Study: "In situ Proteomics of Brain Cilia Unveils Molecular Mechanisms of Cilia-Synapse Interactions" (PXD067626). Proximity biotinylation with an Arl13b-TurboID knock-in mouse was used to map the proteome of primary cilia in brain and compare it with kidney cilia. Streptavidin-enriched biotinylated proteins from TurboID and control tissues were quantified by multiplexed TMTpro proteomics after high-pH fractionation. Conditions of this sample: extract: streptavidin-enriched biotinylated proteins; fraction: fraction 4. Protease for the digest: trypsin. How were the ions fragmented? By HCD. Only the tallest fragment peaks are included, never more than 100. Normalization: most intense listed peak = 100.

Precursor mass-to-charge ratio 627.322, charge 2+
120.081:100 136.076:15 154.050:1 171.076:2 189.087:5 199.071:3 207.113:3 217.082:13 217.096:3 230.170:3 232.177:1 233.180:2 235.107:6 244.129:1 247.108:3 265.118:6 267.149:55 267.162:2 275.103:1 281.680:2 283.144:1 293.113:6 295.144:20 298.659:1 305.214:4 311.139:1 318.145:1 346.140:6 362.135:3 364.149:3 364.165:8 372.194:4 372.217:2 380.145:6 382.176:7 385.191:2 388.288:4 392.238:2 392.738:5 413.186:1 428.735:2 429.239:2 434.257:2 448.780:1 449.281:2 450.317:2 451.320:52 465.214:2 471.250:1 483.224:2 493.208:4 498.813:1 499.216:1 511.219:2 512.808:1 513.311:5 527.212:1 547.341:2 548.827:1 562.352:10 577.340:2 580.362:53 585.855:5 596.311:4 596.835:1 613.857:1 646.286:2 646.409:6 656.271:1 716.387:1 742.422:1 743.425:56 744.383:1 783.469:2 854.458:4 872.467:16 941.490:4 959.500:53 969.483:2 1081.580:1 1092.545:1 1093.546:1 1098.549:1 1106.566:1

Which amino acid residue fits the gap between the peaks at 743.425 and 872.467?
Gap: 129.042 | Match: glutamate (E) | Residue mass: 129.043

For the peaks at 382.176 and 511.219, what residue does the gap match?
The gap amounts to 129.043; the matching residue is glutamate (E) at residue mass 129.043.

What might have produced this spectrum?
#1 FFSEYEK[TMTpro] (confidence 0.99)

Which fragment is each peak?
451.320 (y1+), 580.362 (y2+), 743.425 (y3+), 872.467 (y4+), 959.500 (y5+), 1106.566 (y6+), 295.144 (b2+), 382.176 (b3+), 511.219 (b4+), 562.352 (y2-H2O+), 854.458 (y4-H2O+), 941.490 (y5-H2O+), 471.250 (y5-H2O++), 364.165 (b3-H2O+), 493.208 (b4-H2O+), 656.271 (b5-H2O+), 267.149 (a2+), 483.224 (a4+), 189.087 (internal SE-CO), 199.071 (internal SE-H2O), 207.113 (internal FS-CO), 217.082 (internal SE), 217.096 (internal FS-H2O), 235.107 (internal FS), 265.118 (internal EY-CO), 275.103 (internal EY-H2O), 293.113 (internal EY), 346.140 (internal FSE-H2O), 362.135 (internal SEY-H2O), 364.149 (internal FSE), 380.145 (internal SEY), 527.212 (internal FSEY), 120.081 (immonium F), 136.076 (immonium Y), 305.214 (intact tag)